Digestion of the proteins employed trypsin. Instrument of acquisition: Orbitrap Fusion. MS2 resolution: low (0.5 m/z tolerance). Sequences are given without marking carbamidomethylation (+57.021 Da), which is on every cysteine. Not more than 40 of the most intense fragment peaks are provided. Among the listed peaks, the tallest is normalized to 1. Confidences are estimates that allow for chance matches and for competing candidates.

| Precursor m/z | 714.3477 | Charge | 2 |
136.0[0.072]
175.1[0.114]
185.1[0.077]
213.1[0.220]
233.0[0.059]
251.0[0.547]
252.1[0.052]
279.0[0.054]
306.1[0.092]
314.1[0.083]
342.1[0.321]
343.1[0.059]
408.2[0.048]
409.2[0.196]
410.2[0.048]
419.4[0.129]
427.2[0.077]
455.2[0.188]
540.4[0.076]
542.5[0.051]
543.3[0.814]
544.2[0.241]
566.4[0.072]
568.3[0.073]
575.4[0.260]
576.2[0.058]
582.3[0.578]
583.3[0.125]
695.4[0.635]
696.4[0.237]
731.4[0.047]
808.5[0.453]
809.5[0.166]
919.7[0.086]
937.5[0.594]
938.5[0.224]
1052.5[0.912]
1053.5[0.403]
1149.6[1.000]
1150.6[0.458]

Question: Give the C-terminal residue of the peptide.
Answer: R (arginine).

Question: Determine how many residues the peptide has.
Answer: It has 11 residues.

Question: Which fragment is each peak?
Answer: 1149.6 -> y9, 1052.5 -> y8, 695.4 -> y5, 937.5 -> y7, 582.3 -> y4, 251.0 -> a2, 1150.6 -> y9 M+1, 808.5 -> y6, 1053.5 -> y8 M+1, 575.4 -> y9(2+), 696.4 -> y5 M+1, 938.5 -> y7 M+1, 809.5 -> y6 M+1, 419.4 -> y3, 583.3 -> y4 M+1, 175.1 -> y1, 306.1 -> y2, 136.0 -> imm. Y, 566.4 -> y9-H2O(2+), 279.0 -> b2

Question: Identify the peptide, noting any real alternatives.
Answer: DYPDELLYLMR, probability 99%

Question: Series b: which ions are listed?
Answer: b2.

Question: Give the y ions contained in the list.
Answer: y1, y2, y3, y4, y5, y6, y7, y8 and y9.

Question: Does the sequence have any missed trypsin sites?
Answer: Missed sites: 0.

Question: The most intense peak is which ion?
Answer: m/z 1149.6 corresponds to y9, i.e. the last 9 residues (PDELLYLMR), charge 1+.